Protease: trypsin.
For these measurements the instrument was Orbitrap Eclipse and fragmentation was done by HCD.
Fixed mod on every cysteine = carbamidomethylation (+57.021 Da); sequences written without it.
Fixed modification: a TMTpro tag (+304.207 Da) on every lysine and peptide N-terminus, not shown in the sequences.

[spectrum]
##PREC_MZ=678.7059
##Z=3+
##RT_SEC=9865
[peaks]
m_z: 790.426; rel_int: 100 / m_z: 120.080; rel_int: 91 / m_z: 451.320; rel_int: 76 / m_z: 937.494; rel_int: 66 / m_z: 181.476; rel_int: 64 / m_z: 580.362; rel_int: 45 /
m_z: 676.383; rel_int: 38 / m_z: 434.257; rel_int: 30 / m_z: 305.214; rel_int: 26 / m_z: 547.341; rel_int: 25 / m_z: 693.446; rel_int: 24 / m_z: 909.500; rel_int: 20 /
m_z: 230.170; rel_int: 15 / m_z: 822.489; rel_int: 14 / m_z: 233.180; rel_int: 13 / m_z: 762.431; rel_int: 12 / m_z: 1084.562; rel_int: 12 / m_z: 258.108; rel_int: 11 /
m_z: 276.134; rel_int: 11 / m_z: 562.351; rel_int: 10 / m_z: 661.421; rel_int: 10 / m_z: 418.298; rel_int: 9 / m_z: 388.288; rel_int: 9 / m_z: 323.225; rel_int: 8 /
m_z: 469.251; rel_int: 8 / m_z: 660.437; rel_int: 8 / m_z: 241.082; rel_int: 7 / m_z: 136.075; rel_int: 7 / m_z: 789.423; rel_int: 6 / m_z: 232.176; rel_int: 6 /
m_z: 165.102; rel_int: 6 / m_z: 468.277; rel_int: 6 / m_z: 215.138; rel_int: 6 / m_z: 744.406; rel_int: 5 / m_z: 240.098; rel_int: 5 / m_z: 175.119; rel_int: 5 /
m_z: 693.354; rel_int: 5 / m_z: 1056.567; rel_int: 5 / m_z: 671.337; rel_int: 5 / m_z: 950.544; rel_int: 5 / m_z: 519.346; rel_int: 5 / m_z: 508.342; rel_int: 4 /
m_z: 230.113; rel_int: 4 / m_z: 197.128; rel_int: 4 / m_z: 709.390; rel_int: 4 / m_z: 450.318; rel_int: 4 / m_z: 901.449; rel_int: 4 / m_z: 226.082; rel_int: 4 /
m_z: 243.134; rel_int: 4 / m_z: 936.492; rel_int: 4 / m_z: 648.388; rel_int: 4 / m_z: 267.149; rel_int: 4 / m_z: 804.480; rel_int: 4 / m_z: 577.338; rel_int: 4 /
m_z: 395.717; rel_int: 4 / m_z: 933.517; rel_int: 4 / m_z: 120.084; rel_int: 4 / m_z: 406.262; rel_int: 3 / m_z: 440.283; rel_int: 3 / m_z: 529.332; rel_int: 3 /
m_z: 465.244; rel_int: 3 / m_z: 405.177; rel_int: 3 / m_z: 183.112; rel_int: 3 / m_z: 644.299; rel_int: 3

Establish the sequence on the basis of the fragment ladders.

Charge 3+ and m/z 678.7059 put the neutral mass of the precursor at 2033.096 Da.

y series, C-terminal residue first, counted from water plus a proton (19.018):
y1 451.320: +432.302 = K(+304.21)
y2 580.362: +129.042 = E
y3 693.446: +113.084 = L/I
y4 822.489: +129.043 = E
y5 950.544: +128.055 = Q
Going from the last y ion to the whole peptide (MH+): 1083.56 = an unassigned stretch

From the N-terminus, the b series, with one proton (1.007) as its origin:
b1 434.257: +433.250 = E with the terminal +304.21
b2 547.341: +113.084 = L/I
b3 676.383: +129.042 = E
b4 790.426: +114.043 = N
b5 937.494: +147.068 = F
b6 1084.562: +147.068 = F

We match the spectrum to ELENFFQELEK, calculated mass 2033.097 Da. The masses do not tell L from I, so that choice is not read from the ladders.

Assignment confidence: high
Fragment assignments: 451.320 -> y1 +K; 580.362 -> y2 +E; 693.446 -> y3 +L; 822.489 -> y4 +E; 950.544 -> y5 +Q; 434.257 -> b1 +E; 547.341 -> b2 +L; 676.383 -> b3 +E; 790.426 -> b4 +N; 937.494 -> b5 +F; 1084.562 -> b6 +F; 562.351 -> y2-H2O; 804.480 -> y4-H2O; 933.517 -> y5-NH3; 529.332 -> b2-H2O; 406.262 -> a1; 519.346 -> a2; 648.388 -> a3; 762.431 -> a4; 909.500 -> a5; 1056.567 -> a6; 215.138 -> int(LE-CO); 230.113 -> int(QE-CO); 240.098 -> int(QE-H2O); 243.134 -> int(LE); 258.108 -> int(QE); 276.134 -> int(FQ); 405.177 -> int(FQE); 120.080 -> imm. F; 305.214 -> cleaved tag